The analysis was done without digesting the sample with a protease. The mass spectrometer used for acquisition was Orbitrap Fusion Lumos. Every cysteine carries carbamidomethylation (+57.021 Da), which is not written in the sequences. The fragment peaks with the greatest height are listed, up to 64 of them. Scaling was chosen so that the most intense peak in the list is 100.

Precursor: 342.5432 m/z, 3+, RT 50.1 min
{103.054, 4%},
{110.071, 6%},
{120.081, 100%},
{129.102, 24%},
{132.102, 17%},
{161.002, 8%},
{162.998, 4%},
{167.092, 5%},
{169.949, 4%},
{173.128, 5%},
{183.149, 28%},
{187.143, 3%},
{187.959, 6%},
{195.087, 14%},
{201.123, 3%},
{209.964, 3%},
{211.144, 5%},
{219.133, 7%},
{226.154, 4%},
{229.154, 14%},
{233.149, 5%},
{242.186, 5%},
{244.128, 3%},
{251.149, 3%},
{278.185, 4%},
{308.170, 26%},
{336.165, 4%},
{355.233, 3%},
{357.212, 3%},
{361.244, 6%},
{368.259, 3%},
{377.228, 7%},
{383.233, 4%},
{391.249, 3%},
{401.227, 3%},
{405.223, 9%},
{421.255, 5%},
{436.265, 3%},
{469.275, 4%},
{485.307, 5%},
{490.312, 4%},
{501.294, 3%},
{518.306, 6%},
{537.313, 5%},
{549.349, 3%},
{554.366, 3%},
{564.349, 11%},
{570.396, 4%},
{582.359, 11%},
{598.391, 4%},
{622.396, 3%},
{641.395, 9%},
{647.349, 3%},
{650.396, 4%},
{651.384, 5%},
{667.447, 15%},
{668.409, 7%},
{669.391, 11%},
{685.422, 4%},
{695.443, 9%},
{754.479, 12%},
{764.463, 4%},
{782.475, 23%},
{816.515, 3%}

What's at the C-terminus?
That is leucine or isoleucine (L/I).

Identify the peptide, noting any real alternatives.
FPIGHLKTL (almost certain, 99%)

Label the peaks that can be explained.
immonium H = 110.071, immonium F = 120.081, y1 = 132.102, y4-NH3^2+ = 229.154, y2 = 233.149, internal-IGH = 308.170, y3 = 361.244, y7^2+ = 391.249, internal-PIGH = 405.223, internal-IGHL = 421.255, internal-GHLK = 436.265, internal-PIGHL = 518.306, y6-H2O = 650.396, y6-NH3 = 651.384, y6 = 668.409, y7-NH3 = 764.463